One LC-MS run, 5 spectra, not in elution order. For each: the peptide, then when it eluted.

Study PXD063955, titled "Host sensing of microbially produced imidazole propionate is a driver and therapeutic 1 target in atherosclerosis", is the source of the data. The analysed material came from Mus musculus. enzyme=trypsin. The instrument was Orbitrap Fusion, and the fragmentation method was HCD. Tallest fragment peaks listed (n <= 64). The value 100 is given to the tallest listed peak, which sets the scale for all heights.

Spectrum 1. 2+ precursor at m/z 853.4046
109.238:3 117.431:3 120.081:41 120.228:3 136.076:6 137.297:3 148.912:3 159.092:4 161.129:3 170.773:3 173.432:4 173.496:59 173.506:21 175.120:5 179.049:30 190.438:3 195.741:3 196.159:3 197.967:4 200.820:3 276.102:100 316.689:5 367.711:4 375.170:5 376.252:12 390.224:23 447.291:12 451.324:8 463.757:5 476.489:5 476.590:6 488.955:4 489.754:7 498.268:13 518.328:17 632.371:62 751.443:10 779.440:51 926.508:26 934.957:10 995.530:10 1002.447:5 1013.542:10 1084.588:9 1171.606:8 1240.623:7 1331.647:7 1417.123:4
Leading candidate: (tmtpro)-AAANFFSASC(cam)VPC(cam) (secure)
Assignments:
y2	276.10
b4	632.37
b5	779.44
immonium F	120.08
y1	179.05
b6	926.51
b3	518.33
b2	447.29
b1	376.25
a5	751.44
b7	1013.54
b7-H2O	995.53
b8	1084.59
b9	1171.61
b10	1331.65
y3	375.17
Retention time: 235.2 min

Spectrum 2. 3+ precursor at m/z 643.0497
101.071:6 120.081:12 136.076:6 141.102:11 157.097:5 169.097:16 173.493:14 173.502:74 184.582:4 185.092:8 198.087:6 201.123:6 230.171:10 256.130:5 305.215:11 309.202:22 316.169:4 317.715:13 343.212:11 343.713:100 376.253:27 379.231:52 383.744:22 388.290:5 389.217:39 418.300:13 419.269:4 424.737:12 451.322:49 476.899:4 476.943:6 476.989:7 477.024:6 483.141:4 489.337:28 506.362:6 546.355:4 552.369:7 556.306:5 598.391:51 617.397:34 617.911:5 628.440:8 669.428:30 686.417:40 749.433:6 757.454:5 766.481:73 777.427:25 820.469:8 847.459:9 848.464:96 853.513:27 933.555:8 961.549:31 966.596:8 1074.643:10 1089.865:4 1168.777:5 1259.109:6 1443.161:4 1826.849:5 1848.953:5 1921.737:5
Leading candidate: (tmtpro)-ALQC(cam)AILSPAFK(tmtpro) (secure)
Assignments:
b5	848.46
y4	766.48
y2	598.39
y1	451.32
b3	617.40
b6	961.55
y3	669.43
b2	489.34
y5	853.51
b1	376.25
b4	777.43
y4 2+	383.74
int(PA)	169.10
immonium F	120.08
int(PA-CO)	141.10
whole tag	305.22
b7	1074.64
int(SP)	185.09
y6	966.60
a6	933.56
a5	820.47
int(LS)	201.12
immonium Q	101.07
a4	749.43
int(SPA)	256.13
int(SP-CO)	157.10
int(PAF)	316.17
Retention time: 248.2 min

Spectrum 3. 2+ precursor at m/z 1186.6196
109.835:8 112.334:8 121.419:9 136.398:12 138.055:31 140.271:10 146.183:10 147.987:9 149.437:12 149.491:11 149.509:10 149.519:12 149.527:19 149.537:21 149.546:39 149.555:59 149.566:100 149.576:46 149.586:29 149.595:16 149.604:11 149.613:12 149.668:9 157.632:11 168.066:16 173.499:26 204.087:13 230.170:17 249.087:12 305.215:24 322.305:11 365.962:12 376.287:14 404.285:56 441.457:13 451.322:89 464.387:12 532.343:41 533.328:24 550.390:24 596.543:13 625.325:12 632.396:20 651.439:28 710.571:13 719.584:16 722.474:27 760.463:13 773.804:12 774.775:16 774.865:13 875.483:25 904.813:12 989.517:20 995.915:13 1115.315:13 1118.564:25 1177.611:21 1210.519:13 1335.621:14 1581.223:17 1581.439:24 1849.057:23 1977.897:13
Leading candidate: (tmtpro)-VQ(deam)VQDNEGC(cam)SVEATVK(tmtpro) (probable)
Assignments:
y1	451.32
b1	404.29
y3	651.44
y4	722.47
b5	875.48
b7	1118.56
y2	550.39
b2	533.33
whole tag	305.22
precursor-H2O 2+	1177.61
b3	632.40
b6	989.52
a1	376.29
b9	1335.62
b4	760.46
Retention time: 127.7 min

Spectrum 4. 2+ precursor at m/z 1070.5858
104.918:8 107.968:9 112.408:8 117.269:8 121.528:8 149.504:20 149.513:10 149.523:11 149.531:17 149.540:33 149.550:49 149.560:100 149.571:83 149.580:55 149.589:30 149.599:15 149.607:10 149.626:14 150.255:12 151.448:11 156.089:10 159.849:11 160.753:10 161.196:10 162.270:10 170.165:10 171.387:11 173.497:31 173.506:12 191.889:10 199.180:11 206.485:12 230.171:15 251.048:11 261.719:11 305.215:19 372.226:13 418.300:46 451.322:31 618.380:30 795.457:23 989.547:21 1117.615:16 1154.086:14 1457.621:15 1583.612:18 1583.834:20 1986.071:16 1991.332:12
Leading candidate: (tmtpro)-IAQ(deam)LEEQLDNETK(tmtpro) (probable)
Assignments:
b1	418.30
y1	451.32
b3	618.38
y4	795.46
b6	989.55
whole tag	305.22
b7	1117.62
Retention time: 230.0 min

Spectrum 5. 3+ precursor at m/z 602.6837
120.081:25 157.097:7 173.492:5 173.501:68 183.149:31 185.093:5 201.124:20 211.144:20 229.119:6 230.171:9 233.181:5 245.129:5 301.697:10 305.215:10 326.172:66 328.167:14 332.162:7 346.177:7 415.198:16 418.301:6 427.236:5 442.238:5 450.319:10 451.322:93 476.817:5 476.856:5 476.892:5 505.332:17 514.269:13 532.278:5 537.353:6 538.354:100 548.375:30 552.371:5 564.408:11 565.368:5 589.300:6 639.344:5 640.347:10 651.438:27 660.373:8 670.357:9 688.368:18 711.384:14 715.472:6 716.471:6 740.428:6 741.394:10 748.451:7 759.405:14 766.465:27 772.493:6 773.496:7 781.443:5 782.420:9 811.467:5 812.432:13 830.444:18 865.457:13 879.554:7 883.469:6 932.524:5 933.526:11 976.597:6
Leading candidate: SPFTVGVAAPLDLSK(tmtpro) (secure)
Assignments:
y2	538.35
y1	451.32
int(PLD)	326.17
int(PL-CO)	183.15
y4	766.47
y3	651.44
immonium F	120.08
int(PL)	211.14
int(TV)	201.12
b7	688.37
b9	830.44
b4-H2O	415.20
int(PFT-H2O)	328.17
b8	759.41
b9-H2O	812.43
b5-H2O	514.27
whole tag	305.22
b8-H2O	741.39
b7-H2O	670.36
a7	660.37
y4-H2O	748.45
int(PFT)	346.18
b3	332.16
y5	879.55
a2	157.10
b6	589.30
y6	976.60
int(LD)	229.12
b5	532.28
int(PF)	245.13
b2	185.09
Retention time: 246.4 min